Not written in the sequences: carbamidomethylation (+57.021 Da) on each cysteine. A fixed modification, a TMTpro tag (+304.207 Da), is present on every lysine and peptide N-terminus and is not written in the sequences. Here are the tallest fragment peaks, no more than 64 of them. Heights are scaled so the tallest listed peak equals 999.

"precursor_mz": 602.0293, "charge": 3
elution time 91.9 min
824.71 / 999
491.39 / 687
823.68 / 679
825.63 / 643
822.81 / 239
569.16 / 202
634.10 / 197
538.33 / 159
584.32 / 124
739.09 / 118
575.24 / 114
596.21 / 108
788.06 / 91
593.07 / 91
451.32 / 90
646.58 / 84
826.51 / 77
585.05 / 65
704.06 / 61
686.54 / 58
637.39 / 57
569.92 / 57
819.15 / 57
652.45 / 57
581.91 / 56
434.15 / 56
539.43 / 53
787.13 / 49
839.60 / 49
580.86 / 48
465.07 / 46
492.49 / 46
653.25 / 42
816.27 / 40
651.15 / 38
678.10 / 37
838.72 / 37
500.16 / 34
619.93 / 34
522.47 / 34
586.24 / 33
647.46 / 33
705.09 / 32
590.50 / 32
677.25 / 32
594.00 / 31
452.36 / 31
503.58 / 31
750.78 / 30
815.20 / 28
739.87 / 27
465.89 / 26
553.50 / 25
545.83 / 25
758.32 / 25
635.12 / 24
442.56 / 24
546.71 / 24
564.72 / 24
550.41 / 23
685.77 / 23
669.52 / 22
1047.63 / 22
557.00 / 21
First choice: EKDWVSK
Confidence: 95%
PTMs: only the fixed ones
Elemental formula: C64[13C]21H137N13[15N]6O22
Error: -2.9 ppm
Matched intensity: 36%
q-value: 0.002
Protein match: Protein PAT1 homolog 1 (PATL1, Q86TB9)
Protein's organism: Homo sapiens
Observed mass: 1803.066 Da
Order taken from the database: E1-D3
Identified fragments: 451.32 (y1), 538.33 (y2), 637.39 (y3), 823.68 (y4), 491.39 (b3++), 584.32 (b4++), 634.10 (b5++), 575.24 (b4-H2O++), 596.21 (p-H2O+++), 452.36 (y1 M+1), 539.43 (y2 M+1)

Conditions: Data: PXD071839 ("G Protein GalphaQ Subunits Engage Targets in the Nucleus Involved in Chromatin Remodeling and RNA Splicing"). The sample analysed here came from Homo sapiens. The sample: strain: HEK293A; material: cells; extract: streptavidin pulldown of biotinylated proteins; multiplexed conditions: Galphaq(Q209L)-TurboID, Galphaq(wild type)-TurboID, TurboID-CaaX control. The digest was prepared with trypsin. For these measurements the instrument was Orbitrap Fusion and fragmentation was done by CID. MS2 resolution: low (0.5 m/z tolerance).